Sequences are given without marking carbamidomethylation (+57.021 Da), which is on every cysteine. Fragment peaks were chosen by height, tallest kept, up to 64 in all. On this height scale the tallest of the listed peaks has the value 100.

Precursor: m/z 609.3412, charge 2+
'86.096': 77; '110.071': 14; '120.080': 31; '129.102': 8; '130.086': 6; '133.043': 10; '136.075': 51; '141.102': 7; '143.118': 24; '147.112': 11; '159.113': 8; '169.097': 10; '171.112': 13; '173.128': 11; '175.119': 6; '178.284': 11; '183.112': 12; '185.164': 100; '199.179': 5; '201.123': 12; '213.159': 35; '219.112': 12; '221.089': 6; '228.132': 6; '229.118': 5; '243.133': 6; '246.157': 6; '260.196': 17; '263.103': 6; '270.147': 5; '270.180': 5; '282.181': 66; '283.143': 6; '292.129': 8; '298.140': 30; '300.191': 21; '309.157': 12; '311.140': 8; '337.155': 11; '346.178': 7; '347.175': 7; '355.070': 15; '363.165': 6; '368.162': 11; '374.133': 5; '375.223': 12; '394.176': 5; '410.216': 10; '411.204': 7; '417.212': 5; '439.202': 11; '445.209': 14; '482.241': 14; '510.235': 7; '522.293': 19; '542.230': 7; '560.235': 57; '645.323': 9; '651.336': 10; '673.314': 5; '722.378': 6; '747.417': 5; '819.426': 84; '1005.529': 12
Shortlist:
* VISVPAEFDLK, 0.99
Formula: C57H92N12O17 | Mass error: -2.0 ppm | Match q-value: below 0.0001 | Taxon: Homo sapiens | Residues the ladder does not order: V1-I2
Annotation:
'86.096': 77 [Imm-L/I]; '110.071': 14 [unassigned]; '120.080': 31 [Imm-F]; '129.102': 8 [y1-H2O]; '130.086': 6 [y1-NH3]; '133.043': 10 [unassigned]; '136.075': 51 [unassigned]; '141.102': 7 [internal-PA-CO]; '143.118': 24 [unassigned]; '147.112': 11 [y1]; '159.113': 8 [unassigned]; '169.097': 10 [internal-PA]; '171.112': 13 [unassigned]; '173.128': 11 [internal-IS-CO]; '175.119': 6 [unassigned]; '178.284': 11 [unassigned]; '183.112': 12 [internal-IS-H2O]; '185.164': 100 [a2]; '199.179': 5 [unassigned]; '201.123': 12 [internal-IS]; '213.159': 35 [b2]; '219.112': 12 [unassigned]; '221.089': 6 [unassigned]; '228.132': 6 [unassigned]; '229.118': 5 [internal-DL]; '243.133': 6 [unassigned]; '246.157': 6 [unassigned]; '260.196': 17 [y2]; '263.103': 6 [internal-FD]; '270.147': 5 [unassigned]; '270.180': 5 [unassigned]; '282.181': 66 [b3-H2O]; '283.143': 6 [unassigned]; '292.129': 8 [unassigned]; '298.140': 30 [internal-PAE]; '300.191': 21 [b3]; '309.157': 12 [unassigned]; '311.140': 8 [unassigned]; '337.155': 11 [unassigned]; '346.178': 7 [unassigned]; '347.175': 7 [unassigned]; '355.070': 15 [unassigned]; '363.165': 6 [unassigned]; '368.162': 11 [unassigned]; '374.133': 5 [unassigned]; '375.223': 12 [y3]; '394.176': 5 [unassigned]; '410.216': 10 [y7(2+)]; '411.204': 7 [unassigned]; '417.212': 5 [unassigned]; '439.202': 11 [unassigned]; '445.209': 14 [internal-PAEF]; '482.241': 14 [unassigned]; '510.235': 7 [unassigned]; '522.293': 19 [y4]; '542.230': 7 [unassigned]; '560.235': 57 [internal-PAEFD]; '645.323': 9 [unassigned]; '651.336': 10 [y5]; '673.314': 5 [internal-PAEFDL]; '722.378': 6 [y6]; '747.417': 5 [unassigned]; '819.426': 84 [y7]; '1005.529': 12 [y9]

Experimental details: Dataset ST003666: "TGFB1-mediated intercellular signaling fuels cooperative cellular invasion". Derived from Homo sapiens. Recorded for this sample: material: conditioned medium; strain: follower subpopulation. enzyme=trypsin. The fragmentation method was HCD, and the measurements were made on Thermo Orbitrap Fusion Lumos Tribrid.